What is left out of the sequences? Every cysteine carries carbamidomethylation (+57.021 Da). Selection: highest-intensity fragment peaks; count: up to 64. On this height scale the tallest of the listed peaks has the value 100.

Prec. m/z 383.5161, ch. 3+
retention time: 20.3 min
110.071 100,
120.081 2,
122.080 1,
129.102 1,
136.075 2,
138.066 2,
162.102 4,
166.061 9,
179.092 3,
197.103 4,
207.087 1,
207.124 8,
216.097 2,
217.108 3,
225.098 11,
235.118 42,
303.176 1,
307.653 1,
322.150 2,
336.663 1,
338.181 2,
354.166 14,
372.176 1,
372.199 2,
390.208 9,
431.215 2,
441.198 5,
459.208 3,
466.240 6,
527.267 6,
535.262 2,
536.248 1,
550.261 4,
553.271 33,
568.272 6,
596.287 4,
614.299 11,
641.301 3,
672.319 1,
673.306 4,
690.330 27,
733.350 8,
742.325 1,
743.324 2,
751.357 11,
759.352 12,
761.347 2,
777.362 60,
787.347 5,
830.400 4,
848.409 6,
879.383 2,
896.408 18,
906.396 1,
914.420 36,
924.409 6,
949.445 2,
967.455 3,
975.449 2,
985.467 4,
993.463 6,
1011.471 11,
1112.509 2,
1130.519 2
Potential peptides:
* HPHSHSQRY: 0.99
Formula: C49H69N19O14; Calculated mass: 1147.5271 Da; Matched intensity: 77%; Backbone bonds with an ion: 8 of 8; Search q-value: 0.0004; Source protein: Zinc transporter ZIP6 (SLC39A6, Q13433); Protein positions: 574-582; Stretches of unproven order: none
Explained peaks:
* 110.071 = imm. H
* 136.075 = imm. Y
* 197.103 = internal HS-CO
* 207.087 = internal HS-H2O
* 207.124 = a2
* 216.097 = internal SQ
* 217.108 = b2-H2O
* 225.098 = internal HS
* 235.118 = b2
* 322.150 = internal PHS
* 336.663 = y5-H2O(2+)
* 338.181 = y2
* 354.166 = b3-H2O
* 372.176 = b3
* 372.199 = internal SQR
* 431.215 = a4
* 441.198 = b4-H2O
* 459.208 = b4
* 466.240 = y3
* 535.262 = y4-H2O
* 536.248 = y4-NH3
* 553.271 = y4
* 672.319 = y5-H2O
* 673.306 = y5-NH3
* 690.330 = y5
* 759.352 = y6-H2O
* 777.362 = y6
* 896.408 = y7-H2O
* 914.420 = y7
* 949.445 = b8-H2O
* 967.455 = b8
* 993.463 = y8-H2O
* 1011.471 = y8

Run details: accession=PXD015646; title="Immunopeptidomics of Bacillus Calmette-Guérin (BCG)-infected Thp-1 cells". The peptides were measured without protease digestion. Data were collected on Orbitrap Fusion Lumos.